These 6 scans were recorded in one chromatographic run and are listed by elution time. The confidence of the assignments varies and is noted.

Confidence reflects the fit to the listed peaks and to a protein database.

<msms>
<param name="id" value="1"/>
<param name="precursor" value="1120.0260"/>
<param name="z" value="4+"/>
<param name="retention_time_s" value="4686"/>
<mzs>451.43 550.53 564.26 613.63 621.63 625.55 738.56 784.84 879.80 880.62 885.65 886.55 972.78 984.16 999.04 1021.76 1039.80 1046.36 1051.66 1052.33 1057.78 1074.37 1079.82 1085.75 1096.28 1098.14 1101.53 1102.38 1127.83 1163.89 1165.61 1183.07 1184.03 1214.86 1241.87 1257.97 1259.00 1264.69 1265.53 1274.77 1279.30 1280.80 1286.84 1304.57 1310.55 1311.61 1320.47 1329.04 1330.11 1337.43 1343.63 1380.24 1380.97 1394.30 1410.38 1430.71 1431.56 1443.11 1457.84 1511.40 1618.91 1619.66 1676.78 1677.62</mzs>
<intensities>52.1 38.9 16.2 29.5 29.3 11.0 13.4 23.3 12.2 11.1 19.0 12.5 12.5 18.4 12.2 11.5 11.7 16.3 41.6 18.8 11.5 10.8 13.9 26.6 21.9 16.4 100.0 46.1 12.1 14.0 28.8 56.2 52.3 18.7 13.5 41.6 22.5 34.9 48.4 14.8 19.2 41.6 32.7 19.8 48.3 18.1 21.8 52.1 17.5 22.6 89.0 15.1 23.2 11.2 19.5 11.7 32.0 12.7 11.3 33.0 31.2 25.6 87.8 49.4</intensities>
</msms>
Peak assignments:
m/z 451.43: y1
m/z 550.53: y2
m/z 564.26: y8++
m/z 621.63: y3
m/z 885.65: y5
m/z 886.55: y5 M+1
m/z 972.78: y6
m/z 1101.53: b14++
m/z 1183.07: b15++
m/z 1241.87: y9
m/z 1264.69: b16++
m/z 1279.30: y20-H2O++
m/z 1320.47: y29+++
m/z 1380.24: b18++
m/z 1430.71: b19++
m/z 1457.84: y11
m/z 1618.91: b22++
Peptide: (+304.21)-LTC(+57.02)N(+0.98)K(+304.21)PC(+57.02)C(+57.02)DSGDAIYYC(+57.02)ATC(+57.02)SEDPGSTYAVK(+304.21)
Probability: 0.80
Next best: (+304.21)-LTC(+57.02)NK(+304.21)PC(+57.02)C(+57.02)DSGDAIYYC(+57.02)ATC(+57.02)SEDPGSTYAVK(+304.21) isolated at M+1 0.05
The 1 Da shift has two readings: isotope or deamidation.
Precursor neutral mass: 4476.075 Da

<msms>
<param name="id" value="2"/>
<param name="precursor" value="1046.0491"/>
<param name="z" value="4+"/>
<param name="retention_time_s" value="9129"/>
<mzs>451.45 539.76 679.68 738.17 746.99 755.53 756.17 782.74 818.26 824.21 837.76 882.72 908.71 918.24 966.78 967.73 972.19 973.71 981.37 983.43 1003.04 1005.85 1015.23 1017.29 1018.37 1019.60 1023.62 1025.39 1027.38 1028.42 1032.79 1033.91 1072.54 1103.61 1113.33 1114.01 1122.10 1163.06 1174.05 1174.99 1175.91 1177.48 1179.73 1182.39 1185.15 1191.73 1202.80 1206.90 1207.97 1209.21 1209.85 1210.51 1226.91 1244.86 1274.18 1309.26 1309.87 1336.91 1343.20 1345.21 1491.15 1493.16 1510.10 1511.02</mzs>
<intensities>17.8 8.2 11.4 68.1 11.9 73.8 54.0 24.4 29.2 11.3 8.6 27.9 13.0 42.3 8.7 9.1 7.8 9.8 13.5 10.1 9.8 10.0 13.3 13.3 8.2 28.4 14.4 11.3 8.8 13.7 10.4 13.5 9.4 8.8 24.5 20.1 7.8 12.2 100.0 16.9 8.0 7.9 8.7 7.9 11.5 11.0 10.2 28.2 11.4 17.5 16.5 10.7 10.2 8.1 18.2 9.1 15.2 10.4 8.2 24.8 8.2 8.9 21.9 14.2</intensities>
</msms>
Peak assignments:
m/z 755.53: y14++
m/z 918.24: b17++
m/z 1072.54: b20++
m/z 1174.05: y22++
m/z 1177.48: b22++
m/z 1191.73: b10
m/z 1209.21: y23++
m/z 1309.26: y25++
Peptide: (+304.21)-GEGAITSSAITTVAAEAPVLPLSTEPPAAPATSAYTC(+57.02)FR isolated at M+1
Probability: 0.40
Precursor neutral mass: 4180.167 Da (M+1 peak)

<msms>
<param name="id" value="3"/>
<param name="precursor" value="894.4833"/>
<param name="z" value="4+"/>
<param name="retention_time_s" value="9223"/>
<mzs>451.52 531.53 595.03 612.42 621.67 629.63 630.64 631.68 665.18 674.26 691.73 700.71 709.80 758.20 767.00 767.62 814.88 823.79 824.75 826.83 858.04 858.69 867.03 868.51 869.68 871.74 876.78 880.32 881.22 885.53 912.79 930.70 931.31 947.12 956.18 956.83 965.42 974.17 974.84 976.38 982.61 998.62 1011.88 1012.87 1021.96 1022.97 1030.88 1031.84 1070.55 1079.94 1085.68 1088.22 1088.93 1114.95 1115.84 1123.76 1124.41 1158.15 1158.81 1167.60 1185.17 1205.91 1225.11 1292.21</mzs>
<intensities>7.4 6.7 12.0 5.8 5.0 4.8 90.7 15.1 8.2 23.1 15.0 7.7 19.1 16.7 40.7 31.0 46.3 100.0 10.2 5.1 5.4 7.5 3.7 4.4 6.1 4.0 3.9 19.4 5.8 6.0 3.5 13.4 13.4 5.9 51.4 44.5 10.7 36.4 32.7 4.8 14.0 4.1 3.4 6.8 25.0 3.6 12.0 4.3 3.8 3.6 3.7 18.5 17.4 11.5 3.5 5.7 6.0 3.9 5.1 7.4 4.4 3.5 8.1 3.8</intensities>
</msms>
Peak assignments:
m/z 451.52: y1
m/z 531.53: b2
m/z 595.03: y8++
m/z 630.64: b3
m/z 631.68: b3 M+1
m/z 674.26: y10++
m/z 709.80: y11++ or b4-H2O
m/z 767.00: y12++
m/z 823.79: y13++
m/z 826.83: b5
m/z 858.69: b14++
m/z 880.32: y14++
m/z 930.70: y15++
m/z 956.83: b16-H2O++
m/z 965.42: y16-H2O++ or b16++
m/z 974.17: y16++
m/z 1021.96: y17-H2O++ or b17++
m/z 1030.88: y17++
m/z 1088.22: y18++
m/z 1114.95: y19-H2O++ or b19++
m/z 1123.76: y19++
m/z 1225.11: y21++
Peptide: (+304.21)-LLVPVN(+0.98)DADSADISTLLDASATLEEGHAK(+304.21)
Probability: 0.65
Precursor neutral mass: 3573.904 Da

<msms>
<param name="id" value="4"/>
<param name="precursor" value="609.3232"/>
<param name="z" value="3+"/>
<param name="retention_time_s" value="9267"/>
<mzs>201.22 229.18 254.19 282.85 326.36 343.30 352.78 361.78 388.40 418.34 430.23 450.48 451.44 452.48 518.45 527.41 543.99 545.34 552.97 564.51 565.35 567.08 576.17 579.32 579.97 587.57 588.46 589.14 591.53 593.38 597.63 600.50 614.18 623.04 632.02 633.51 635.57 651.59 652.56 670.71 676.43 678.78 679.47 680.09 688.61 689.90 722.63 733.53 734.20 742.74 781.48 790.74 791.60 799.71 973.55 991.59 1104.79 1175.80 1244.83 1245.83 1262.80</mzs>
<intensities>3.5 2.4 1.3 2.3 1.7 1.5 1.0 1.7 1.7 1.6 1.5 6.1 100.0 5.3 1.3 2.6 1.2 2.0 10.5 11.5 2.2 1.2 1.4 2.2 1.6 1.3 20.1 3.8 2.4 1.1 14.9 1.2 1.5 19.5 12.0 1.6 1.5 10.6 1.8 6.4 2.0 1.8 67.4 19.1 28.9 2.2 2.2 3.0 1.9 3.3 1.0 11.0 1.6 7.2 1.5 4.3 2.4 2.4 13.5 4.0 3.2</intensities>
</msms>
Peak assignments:
m/z 201.22: a2
m/z 229.18: b2
m/z 282.85: y2++
m/z 451.44: y1
m/z 452.48: y1 M+1
m/z 527.41: b5-H2O
m/z 552.97: b10++
m/z 564.51: y2
m/z 565.35: y2 M+1
m/z 579.32: b11-H2O++
m/z 588.46: b11++
m/z 623.04: b12-H2O++
m/z 632.02: b12++
m/z 651.59: y3
m/z 652.56: y3 M+1
m/z 679.47: b13-H2O++
m/z 688.61: b13++
m/z 722.63: y4
m/z 733.53: y11-H2O++
m/z 742.74: y11++
m/z 790.74: y12-H2O++
m/z 799.71: y12++
m/z 991.59: b9
m/z 1104.79: b10
m/z 1175.80: b11
m/z 1262.80: b12
Peptide: DLNSDMDSILASLK(+304.21)
Probability: 0.99
Monoisotopic mass: 1824.9464 Da
Explained intensity: 75%
Precursor neutral mass: 1824.948 Da
Order not fixed by the main ion series: D1-L2, S4-I9

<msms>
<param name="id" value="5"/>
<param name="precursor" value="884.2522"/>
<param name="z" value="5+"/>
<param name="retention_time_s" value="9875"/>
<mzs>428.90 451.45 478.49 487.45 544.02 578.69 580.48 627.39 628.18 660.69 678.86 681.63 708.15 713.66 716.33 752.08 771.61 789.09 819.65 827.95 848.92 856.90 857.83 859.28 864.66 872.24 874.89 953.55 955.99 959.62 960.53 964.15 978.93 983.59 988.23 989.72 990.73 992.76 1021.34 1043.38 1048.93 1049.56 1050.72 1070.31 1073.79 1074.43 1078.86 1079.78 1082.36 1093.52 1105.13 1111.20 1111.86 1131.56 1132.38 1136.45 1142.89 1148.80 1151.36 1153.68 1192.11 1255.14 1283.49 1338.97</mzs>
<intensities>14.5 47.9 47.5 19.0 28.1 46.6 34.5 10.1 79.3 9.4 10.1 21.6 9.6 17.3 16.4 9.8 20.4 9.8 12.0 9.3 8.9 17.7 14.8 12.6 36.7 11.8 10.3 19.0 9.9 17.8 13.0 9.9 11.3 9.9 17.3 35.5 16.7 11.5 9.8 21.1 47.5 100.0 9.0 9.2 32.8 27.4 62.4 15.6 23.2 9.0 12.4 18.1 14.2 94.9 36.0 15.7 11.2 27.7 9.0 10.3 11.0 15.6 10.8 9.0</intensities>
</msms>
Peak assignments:
m/z 451.45: y1
m/z 580.48: y2
m/z 660.69: b3
m/z 681.63: y3
m/z 771.61: y10++
m/z 959.62: y5
m/z 960.53: y5 M+1
m/z 1048.93: y25+++
m/z 1073.79: b17++
m/z 1078.86: y16++
m/z 1111.20: y27+++
m/z 1131.56: b18++
m/z 1136.45: y17++
m/z 1148.80: y28+++
Peptide: (+304.21)-ELILTVLSVPPHEADNLDPSDDSLGQSFYDYTEK(+304.21) isolated at M+1
Probability: 0.80
Next best: (+304.21)-ELILTVLSVPPHEADN(+0.98)LDPSDDSLGQSFYDYTEK(+304.21) 0.05
The 1 Da shift has two readings: isotope or deamidation.
Precursor neutral mass: 4416.225 Da (M+1 peak)

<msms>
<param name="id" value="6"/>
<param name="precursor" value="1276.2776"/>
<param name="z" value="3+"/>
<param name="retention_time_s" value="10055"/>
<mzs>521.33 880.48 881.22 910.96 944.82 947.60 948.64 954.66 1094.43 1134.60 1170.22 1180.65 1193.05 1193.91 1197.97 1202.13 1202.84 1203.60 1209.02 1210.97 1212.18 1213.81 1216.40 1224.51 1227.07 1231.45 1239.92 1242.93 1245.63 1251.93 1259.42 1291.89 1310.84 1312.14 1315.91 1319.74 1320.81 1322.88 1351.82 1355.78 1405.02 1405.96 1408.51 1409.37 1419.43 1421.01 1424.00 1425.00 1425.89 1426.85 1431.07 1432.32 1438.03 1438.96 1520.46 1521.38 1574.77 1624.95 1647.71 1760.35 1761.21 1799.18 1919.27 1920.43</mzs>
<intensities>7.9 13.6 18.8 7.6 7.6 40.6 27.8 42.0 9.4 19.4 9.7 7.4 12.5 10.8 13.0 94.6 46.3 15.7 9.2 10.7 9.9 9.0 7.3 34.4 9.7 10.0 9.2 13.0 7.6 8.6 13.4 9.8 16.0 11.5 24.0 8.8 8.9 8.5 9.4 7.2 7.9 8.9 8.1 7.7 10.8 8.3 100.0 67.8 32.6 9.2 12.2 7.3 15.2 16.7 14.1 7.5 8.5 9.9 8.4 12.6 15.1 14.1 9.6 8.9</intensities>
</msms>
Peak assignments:
m/z 521.33: y4
m/z 880.48: y16++
m/z 947.60: y8
m/z 948.64: y8 M+1
m/z 1180.65: b7-NH3
m/z 1197.97: b7
m/z 1202.13: y22++
m/z 1291.89: y12
m/z 1310.84: b8
m/z 1405.02: y13
m/z 1405.96: b9-H2O
m/z 1424.00: b9
m/z 1425.00: b9 M+1
Peptide: (+304.21)-MSPWDM(+15.99)ELIPN(+0.98)NAVFPEELGTSVPLTDGEC(+57.02)R isolated at M+1
Probability: 0.25
Next best: (+304.21)-MSPWDM(+15.99)ELIPNN(+0.98)AVFPEELGTSVPLTDGEC(+57.02)R isolated at M+1 0.25; (+304.21)-M(+15.99)SPWDMELIPNNAVFPEELGTSVPLTDGEC(+57.02)R isolated at M+2 0.15; (+304.21)-MSPWDM(+15.99)ELIPNNAVFPEELGTSVPLTDGEC(+57.02)R isolated at M+2 0.10
Precursor neutral mass: 3825.811 Da (M+1 peak)

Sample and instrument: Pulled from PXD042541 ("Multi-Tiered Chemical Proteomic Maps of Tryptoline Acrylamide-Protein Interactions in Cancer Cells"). The sample was sourced from Homo sapiens. Experimental condition: strain: Ramos; material: cells. Proteins were proteolysed with trypsin. Fragmentation technique: CID. Fragment tolerance: 0.5 m/z.